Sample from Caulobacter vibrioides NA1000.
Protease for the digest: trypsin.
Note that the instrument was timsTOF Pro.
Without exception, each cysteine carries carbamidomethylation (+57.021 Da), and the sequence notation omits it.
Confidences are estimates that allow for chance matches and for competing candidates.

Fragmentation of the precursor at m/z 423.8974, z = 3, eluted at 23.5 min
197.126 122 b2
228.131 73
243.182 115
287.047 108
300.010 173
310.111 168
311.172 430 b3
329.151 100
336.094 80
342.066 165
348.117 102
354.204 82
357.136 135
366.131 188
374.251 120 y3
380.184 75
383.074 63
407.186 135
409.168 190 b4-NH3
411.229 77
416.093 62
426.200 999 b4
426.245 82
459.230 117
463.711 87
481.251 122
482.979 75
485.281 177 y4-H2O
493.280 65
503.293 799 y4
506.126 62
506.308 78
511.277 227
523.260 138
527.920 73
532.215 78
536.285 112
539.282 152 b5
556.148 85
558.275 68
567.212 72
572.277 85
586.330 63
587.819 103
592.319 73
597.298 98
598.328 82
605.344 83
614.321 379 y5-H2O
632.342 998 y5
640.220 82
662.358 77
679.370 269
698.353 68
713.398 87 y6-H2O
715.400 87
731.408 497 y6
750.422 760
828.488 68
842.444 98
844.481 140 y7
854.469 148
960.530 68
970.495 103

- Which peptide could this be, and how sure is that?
  PVNDIVEEAKR (confidence 0.99)